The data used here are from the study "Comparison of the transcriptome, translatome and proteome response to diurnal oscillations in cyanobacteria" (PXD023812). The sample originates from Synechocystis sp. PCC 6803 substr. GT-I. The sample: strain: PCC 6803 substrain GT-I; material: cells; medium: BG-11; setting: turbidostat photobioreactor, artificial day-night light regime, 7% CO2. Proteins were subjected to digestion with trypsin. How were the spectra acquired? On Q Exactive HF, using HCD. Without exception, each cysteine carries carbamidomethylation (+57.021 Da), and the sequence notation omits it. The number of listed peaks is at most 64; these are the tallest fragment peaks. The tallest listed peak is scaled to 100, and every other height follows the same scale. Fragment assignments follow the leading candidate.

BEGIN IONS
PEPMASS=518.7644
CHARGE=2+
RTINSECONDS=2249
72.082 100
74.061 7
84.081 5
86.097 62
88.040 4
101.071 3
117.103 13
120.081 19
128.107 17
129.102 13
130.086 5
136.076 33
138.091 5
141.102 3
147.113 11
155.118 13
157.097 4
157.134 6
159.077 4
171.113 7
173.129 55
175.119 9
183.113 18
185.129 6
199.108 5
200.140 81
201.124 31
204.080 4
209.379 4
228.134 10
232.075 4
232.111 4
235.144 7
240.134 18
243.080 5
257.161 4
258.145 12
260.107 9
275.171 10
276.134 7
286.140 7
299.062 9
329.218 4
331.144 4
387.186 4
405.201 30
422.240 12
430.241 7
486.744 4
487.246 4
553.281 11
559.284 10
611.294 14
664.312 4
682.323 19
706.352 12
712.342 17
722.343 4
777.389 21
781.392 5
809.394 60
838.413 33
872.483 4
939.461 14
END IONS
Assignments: y1 at 175.119; y4 at 611.294; y5 at 712.342; y6 at 809.394; y6^2 at 405.201; b2 at 228.134; a2 at 200.140; int PTS at 286.140; immonium T at 74.061; immonium L/I at 86.097; immonium Y at 136.076
Best match: NLPTSYWR
ID confidence: 95%
Other candidates: nothing close
PTMs: none; Formula: C48H69N13O13; Theoretical neutral mass: 1035.5138 Da; Explained intensity: 35%; Bonds covered: 4 of 7; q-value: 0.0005; Protein match: Sll0443 protein (sll0443, P74685); Protein's organism: Synechocystis sp.; Observed mass: 1035.514 Da